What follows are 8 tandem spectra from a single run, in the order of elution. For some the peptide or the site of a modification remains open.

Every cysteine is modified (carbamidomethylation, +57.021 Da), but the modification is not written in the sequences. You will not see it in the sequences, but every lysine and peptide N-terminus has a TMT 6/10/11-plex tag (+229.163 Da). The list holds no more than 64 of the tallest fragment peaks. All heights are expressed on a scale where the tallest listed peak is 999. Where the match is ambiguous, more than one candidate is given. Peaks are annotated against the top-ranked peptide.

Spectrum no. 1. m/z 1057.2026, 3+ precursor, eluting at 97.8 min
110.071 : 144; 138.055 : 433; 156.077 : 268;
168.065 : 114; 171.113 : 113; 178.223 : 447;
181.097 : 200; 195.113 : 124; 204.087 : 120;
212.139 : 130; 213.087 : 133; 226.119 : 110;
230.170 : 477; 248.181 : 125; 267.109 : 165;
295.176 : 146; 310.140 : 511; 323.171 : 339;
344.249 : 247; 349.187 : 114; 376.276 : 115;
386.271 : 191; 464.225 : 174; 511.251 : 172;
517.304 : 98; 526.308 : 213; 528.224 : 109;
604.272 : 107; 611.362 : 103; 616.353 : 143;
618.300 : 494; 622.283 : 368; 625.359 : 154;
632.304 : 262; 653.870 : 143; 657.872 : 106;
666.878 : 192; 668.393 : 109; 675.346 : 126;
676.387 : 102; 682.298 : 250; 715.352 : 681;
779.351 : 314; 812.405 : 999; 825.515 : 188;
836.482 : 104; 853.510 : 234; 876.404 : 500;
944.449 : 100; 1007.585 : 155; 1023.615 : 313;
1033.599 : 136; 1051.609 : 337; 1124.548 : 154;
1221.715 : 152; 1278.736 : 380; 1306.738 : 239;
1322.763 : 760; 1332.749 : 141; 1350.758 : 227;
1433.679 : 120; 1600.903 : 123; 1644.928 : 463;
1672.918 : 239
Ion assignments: {"110.071": "H immonium", "156.077": "y1+", "230.170": "intact tag", "267.109": "y2-NH3+", "310.140": "internal PPD", "323.171": "internal PPQ", "349.187": "internal PPPG", "386.271": "b1+", "464.225": "y4-CH4SO+", "517.304": "b8-H2O++", "526.308": "b8++", "528.224": "y4+", "616.353": "b10-H2O++", "618.300": "y6-CH4SO+", "622.283": "internal PPDPSQ", "625.359": "b10++", "632.304": "internal PPQPPD", "666.878": "b11-H2O++", "668.393": "b4-NH3+", "682.298": "y6+", "715.352": "y7-CH4SO+", "779.351": "y7+", "812.405": "y8-CH4SO+", "825.515": "a6+", "836.482": "b6-NH3+", "853.510": "b6+", "876.404": "y8+", "1023.615": "a8+", "1033.599": "b8-H2O+", "1051.609": "b8+", "1124.548": "y11-CH4SO+", "1322.763": "a11+", "1332.749": "b11-H2O+", "1350.758": "b11+", "1433.679": "y14-CH4SO+", "1644.928": "a14+", "1672.918": "b14+"}
Sequence: RPTTPAPTPTTPPQPPDPSQPPPGPM(+15.99)QH 90%
PTMs: oxidation on M26; Backbone bonds with an ion: 11 of 27; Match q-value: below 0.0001; Observed mass: 3168.586 Da; Stretches of unproven order: P2-A6, P7-T8, P9-T10, P12-Q14, P15-Q20, P23-G24, P25-Q27

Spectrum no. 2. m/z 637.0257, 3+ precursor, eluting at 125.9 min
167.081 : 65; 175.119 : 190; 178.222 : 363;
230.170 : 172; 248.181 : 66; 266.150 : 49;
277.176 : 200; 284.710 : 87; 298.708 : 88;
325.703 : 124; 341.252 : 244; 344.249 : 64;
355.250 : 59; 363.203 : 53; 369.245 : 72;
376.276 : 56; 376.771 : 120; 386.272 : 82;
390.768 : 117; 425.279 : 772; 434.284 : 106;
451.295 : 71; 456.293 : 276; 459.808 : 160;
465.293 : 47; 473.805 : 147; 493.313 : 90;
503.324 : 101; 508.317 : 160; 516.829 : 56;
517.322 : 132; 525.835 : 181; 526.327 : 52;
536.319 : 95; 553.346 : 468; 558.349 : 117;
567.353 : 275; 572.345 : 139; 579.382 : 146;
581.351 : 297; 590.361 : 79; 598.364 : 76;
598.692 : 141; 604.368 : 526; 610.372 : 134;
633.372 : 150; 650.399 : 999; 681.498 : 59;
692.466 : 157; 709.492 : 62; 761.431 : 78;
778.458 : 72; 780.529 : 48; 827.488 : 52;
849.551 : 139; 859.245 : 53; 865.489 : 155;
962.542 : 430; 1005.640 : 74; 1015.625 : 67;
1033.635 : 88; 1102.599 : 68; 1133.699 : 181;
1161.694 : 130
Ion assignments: {"175.119": "y1+", "230.170": "intact tag", "266.150": "internal PPA", "277.176": "y5++", "298.708": "b3++", "325.703": "y6++", "355.250": "b4++", "363.203": "internal PPPA", "386.272": "b1+", "390.768": "b5++", "425.279": "b6-H3PO4++", "456.293": "y4+", "473.805": "b7-H3PO4++", "517.322": "b8-H3PO4++", "536.319": "y5-NH3+", "553.346": "y5+", "579.382": "b3-NH3+", "581.351": "b9-H3PO4++", "604.368": "precursor-H3PO4+++", "633.372": "y6-NH3+", "650.399": "y6+", "681.498": "a4+", "692.466": "b4-NH3+", "709.492": "b4+", "761.431": "y7-NH3+", "778.458": "y7+", "780.529": "b5+", "849.551": "b6-H3PO4+", "865.489": "y8+", "962.542": "y9+", "1033.635": "b8-H3PO4+", "1102.599": "y11-H3PO4+", "1161.694": "b9-H3PO4+"}
Sequence: RPLIAS(+79.97)PSQPPPALR 99%
PTMs: phosphorylation on S6; Backbone bonds with an ion: 11 of 14; Observed mass: 1908.055 Da; Stretches of unproven order: P2-L3, P12-L14

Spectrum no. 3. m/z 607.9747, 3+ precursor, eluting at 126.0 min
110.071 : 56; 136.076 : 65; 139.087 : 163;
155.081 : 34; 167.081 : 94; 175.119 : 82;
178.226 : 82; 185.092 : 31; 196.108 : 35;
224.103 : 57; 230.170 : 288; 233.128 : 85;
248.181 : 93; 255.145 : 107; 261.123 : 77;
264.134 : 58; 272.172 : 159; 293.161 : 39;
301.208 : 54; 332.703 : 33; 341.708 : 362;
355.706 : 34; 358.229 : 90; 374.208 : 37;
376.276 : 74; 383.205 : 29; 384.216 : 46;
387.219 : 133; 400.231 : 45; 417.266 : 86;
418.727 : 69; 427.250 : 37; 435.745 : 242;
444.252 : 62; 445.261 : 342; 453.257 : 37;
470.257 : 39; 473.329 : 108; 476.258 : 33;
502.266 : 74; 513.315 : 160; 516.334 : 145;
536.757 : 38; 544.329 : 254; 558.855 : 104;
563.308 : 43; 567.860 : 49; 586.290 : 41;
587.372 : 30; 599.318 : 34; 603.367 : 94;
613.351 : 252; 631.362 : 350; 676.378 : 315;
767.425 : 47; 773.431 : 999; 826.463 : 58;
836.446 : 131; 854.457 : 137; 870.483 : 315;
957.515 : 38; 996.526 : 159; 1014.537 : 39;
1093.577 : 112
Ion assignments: {"136.076": "Y immonium", "155.081": "internal PG", "167.081": "internal SP-H2O", "175.119": "y1+", "185.092": "internal SP", "230.170": "intact tag", "233.128": "internal PY-CO", "255.145": "y2-NH3+", "261.123": "internal PY", "272.172": "y2+", "301.208": "b1+", "358.229": "b2+", "374.208": "internal PYL", "383.205": "y3-NH3+", "387.219": "y6++", "400.231": "y3+", "417.266": "a3+", "427.250": "b3-H2O+", "435.745": "y7++", "445.261": "b3+", "470.257": "y8-H2O++", "502.266": "internal PYLQ", "513.315": "y4+", "516.334": "a4+", "544.329": "b4+", "599.318": "internal PPYLQ", "613.351": "b5-H3PO4+", "676.378": "y5+", "767.425": "b7-H3PO4+", "773.431": "y6+", "854.457": "b8-H3PO4+", "870.483": "y7+", "957.515": "y8+", "996.526": "y9-H2O+", "1014.537": "y9+", "1093.577": "y10-H2O+"}
Sequence: AGSVS(+79.97)PGSPPYLQPR 70%; alternatively AGSVSPGS(+79.97)PPYLQPR 30%
Localization is not certain.
Observed mass: 1820.902 Da

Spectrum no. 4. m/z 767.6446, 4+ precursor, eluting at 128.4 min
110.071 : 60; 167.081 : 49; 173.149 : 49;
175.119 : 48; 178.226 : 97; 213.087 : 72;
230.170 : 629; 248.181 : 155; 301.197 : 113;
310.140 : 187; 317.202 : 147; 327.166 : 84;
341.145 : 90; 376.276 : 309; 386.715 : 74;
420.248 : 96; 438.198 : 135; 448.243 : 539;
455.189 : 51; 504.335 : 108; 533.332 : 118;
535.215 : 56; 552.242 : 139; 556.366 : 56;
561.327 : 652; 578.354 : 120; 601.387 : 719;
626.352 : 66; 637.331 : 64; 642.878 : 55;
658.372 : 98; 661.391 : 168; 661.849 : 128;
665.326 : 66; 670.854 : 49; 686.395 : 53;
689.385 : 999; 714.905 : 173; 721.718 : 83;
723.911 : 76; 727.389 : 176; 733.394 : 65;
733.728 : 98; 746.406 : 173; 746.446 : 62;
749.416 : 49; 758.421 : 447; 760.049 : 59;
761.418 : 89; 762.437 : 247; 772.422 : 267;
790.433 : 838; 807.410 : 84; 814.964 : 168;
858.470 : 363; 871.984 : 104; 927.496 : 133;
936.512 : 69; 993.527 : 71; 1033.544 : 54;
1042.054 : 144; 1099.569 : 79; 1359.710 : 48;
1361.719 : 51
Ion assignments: {"213.087": "internal PD", "230.170": "intact tag", "301.197": "y3++", "310.140": "internal PPD", "317.202": "b1+", "327.166": "internal QTP", "341.145": "internal PDQ", "376.276": "y1+", "420.248": "a2+", "438.198": "internal PPDQ", "448.243": "b2+", "455.189": "internal PDQN", "504.335": "y2+", "533.332": "a3+", "552.242": "internal PPDQN", "561.327": "b3+", "601.387": "y3+", "642.878": "y7-H3PO4++", "661.391": "a4+", "665.326": "internal PPDQNL", "686.395": "y8-H3PO4++", "689.385": "b4+", "714.905": "y9-H3PO4++", "758.421": "y10-H3PO4++", "760.049": "y16+++", "761.418": "y4+", "762.437": "a5+", "772.422": "b5-H2O+", "790.433": "b5+", "807.410": "y10++", "814.964": "y11-H3PO4++", "858.470": "y5+", "871.984": "y12-H3PO4++", "927.496": "y6-H3PO4+", "993.527": "y14-H3PO4++", "1042.054": "y15-H3PO4++", "1099.569": "b8+"}
Sequence: SMLQTPPDQNLSGSKS(+79.97)PCPQK 99%
PTMs: phosphorylation on S16; Backbone bonds with an ion: 12 of 20; Observed mass: 3066.549 Da; Stretches of unproven order: P6-D8, Q9-L11, S12-S16

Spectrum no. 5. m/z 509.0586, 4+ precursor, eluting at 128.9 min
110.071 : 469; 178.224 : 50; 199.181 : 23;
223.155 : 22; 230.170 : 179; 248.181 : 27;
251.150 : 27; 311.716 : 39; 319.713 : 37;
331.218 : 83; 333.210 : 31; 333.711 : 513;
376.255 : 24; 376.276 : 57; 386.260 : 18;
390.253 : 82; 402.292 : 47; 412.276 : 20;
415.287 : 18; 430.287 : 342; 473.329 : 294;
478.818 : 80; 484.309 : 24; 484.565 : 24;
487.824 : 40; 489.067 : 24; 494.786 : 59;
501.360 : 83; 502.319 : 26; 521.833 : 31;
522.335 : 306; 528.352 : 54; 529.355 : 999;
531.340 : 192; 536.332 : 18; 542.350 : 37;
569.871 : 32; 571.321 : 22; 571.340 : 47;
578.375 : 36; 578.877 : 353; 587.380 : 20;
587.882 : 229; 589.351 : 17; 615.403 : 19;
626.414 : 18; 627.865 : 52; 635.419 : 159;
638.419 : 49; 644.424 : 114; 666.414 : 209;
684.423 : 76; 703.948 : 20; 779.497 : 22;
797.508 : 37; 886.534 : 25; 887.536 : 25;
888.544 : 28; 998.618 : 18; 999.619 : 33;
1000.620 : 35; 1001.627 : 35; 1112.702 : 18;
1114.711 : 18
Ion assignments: {"110.071": "H immonium", "223.155": "internal HL-CO", "230.170": "intact tag", "251.150": "internal HL", "331.218": "b1+", "333.711": "b4++", "376.276": "y1+", "390.253": "b5++", "402.292": "a2+", "412.276": "b2-H2O+", "415.287": "internal GK", "430.287": "b2+", "473.329": "y2+", "478.818": "y5-H3PO4++", "484.309": "internal SGK-H2O", "484.565": "precursor-H3PO4++++", "501.360": "a3+", "502.319": "internal SGK", "522.335": "y6-H3PO4++", "529.355": "b3+", "542.350": "y3-H3PO4+", "571.321": "y6++", "578.877": "y7-H3PO4++", "615.403": "internal LSGK", "627.865": "y7++", "635.419": "y8-H3PO4++", "638.419": "a4+", "666.414": "b4+", "703.948": "y9-H3PO4++", "779.497": "b5+"}
Sequence: TVVHLLSGKS(+79.97)PK 65%; alternatively TVVHLLS(+79.97)GKSPK 30%
Localization is not certain.
Observed mass: 2032.205 Da

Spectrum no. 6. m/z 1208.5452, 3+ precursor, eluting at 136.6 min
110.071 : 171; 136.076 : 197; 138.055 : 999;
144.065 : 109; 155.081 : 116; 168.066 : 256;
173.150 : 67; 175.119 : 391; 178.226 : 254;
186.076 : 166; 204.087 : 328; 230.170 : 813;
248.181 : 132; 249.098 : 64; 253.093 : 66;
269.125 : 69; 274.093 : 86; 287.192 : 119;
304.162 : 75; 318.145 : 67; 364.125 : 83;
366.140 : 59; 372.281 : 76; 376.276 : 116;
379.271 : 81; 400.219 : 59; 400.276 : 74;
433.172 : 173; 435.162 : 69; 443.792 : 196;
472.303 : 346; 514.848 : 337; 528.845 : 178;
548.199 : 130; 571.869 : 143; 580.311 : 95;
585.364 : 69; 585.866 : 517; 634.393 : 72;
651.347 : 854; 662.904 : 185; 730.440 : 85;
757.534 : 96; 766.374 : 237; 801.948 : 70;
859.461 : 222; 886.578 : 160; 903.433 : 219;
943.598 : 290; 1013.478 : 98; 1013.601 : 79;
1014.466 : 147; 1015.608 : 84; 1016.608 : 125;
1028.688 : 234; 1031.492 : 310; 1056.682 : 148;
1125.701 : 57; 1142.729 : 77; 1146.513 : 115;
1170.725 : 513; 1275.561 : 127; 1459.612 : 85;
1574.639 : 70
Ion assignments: {"110.071": "H immonium", "136.076": "Y immonium", "155.081": "internal PG", "175.119": "y1+", "230.170": "intact tag", "253.093": "internal HD", "269.125": "internal NPG", "287.192": "b1+", "304.162": "y2+", "318.145": "internal PGY", "372.281": "a2+", "379.271": "b3++", "400.219": "y3-NH3+", "400.276": "b2+", "433.172": "internal PGYD", "443.792": "b4++", "472.303": "b5++", "528.845": "b6++", "548.199": "internal PGYDD", "580.311": "y4+", "585.866": "b7++", "634.393": "b8++", "651.347": "y5+", "662.904": "b9++", "757.534": "b3+", "766.374": "y6+", "801.948": "b11++", "859.461": "b12++", "886.578": "b4+", "903.433": "y7+", "943.598": "b5+", "1013.478": "y8-H2O+", "1014.466": "y8-NH3+", "1028.688": "a6+", "1031.492": "y8+", "1056.682": "b6+", "1142.729": "a7+", "1146.513": "y9+", "1170.725": "b7+", "1275.561": "y10+", "1459.612": "y12-H3PO4+", "1574.639": "y13-H3PO4+"}
Sequence: GLKEGINPGYDDYADS(+79.97)DEDQHDAYLER 98%
PTMs: phosphorylation on S16; Backbone bonds with an ion: 20 of 26; Observed mass: 3622.614 Da; Stretches of unproven order: Y10-D11, Y13-D17, Y24-L25

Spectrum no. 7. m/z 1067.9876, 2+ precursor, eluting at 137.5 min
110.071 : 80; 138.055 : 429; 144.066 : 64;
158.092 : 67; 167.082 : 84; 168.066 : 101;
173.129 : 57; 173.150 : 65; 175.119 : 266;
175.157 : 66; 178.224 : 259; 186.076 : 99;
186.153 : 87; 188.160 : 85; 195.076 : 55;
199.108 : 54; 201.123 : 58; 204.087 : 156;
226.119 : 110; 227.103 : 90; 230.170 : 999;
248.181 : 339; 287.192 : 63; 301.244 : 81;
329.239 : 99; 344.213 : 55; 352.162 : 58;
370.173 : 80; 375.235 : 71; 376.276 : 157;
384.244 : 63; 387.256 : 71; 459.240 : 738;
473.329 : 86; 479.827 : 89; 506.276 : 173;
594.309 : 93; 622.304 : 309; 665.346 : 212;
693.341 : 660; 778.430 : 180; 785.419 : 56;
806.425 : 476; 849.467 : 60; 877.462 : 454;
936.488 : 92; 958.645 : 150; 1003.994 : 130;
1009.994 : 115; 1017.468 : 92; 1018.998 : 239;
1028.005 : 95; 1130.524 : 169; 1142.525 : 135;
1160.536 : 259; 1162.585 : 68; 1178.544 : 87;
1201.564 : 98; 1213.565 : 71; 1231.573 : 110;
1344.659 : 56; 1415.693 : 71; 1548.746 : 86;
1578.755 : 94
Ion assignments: {"158.092": "y1-NH3+", "173.129": "internal SL-CO", "175.119": "y1+", "201.123": "internal SL", "226.119": "internal APG", "230.170": "intact tag", "287.192": "b1+", "344.213": "b2+", "375.235": "y3+", "459.240": "b3+", "506.276": "y4+", "594.309": "a4+", "622.304": "b4+", "665.346": "a5+", "693.341": "b5+", "778.430": "a6+", "806.425": "b6+", "849.467": "a7+", "877.462": "b7+", "1018.998": "precursor-H3PO4++", "1160.536": "y11-H3PO4+", "1231.573": "y12-H3PO4+", "1344.659": "y13-H3PO4+", "1415.693": "y14-H3PO4+", "1578.755": "y15-H3PO4+"}
Sequence: GGDYALAPGS(+79.97)QSSEMSLR 45%; alternatively GGDYALAPGSQS(+79.97)SEMSLR 25%; alternatively GGDYALAPGSQSS(+79.97)EMSLR 25%
Localization is not certain.
Observed mass: 2133.961 Da

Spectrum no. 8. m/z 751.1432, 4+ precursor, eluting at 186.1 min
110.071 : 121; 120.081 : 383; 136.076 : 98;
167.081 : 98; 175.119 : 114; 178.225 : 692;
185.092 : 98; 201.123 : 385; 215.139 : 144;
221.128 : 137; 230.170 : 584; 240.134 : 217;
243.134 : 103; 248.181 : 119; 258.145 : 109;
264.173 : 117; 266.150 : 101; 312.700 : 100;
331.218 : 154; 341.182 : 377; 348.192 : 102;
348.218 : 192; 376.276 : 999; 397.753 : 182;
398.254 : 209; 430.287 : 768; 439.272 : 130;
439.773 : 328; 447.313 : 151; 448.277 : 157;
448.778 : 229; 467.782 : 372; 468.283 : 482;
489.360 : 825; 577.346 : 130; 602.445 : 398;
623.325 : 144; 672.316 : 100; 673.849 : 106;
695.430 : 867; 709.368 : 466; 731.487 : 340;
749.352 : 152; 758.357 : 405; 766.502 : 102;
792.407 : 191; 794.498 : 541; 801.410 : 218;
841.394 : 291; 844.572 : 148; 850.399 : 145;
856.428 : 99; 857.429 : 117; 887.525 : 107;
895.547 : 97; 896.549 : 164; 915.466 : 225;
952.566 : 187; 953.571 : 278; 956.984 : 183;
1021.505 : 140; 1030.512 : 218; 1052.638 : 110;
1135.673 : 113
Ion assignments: {"120.081": "F immonium", "230.170": "intact tag", "376.276": "y1+", "448.277": "b2+", "489.360": "y2+", "602.445": "y3+", "623.325": "b10-H3PO4++", "672.316": "b10++", "673.849": "b11-H3PO4++", "709.368": "b12-H3PO4++", "731.487": "y4+", "749.352": "b12-H2O++", "758.357": "b12++", "801.410": "b14-H3PO4++", "841.394": "b14-H2O++", "844.572": "y5+", "850.399": "b14++", "915.466": "b16-H3PO4++", "1030.512": "b18-H3PO4++"}
Sequence: FALGS(+79.97)SREADTAPSVETEIEILK 65%; alternatively FALGSS(+79.97)READTAPSVETEIEILK 30%
Localization is not certain.
Observed mass: 3000.544 Da

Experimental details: The sample derives from Mus musculus. Phosphoproteomic comparison of IRE1 knockout mouse embryonic fibroblasts with knockout cells re-expressing HA-tagged IRE1, grown in 25 mM glucose medium. Biological replicates of both genotypes were TMT-labelled, pooled and analysed in a single multiplexed run after phosphopeptide enrichment. Sample conditions: strain: mouse embryonic fibroblasts; material: cells; medium: 25 mM glucose medium; extract: Fe-NTA phosphopeptide enrichment; mixed genotypes: IRE1 knockout and IRE1 knockout with IRE1-HA re-expression. For digestion, trypsin was used. Acquisition details: instrument Orbitrap Fusion Lumos, fragmentation HCD.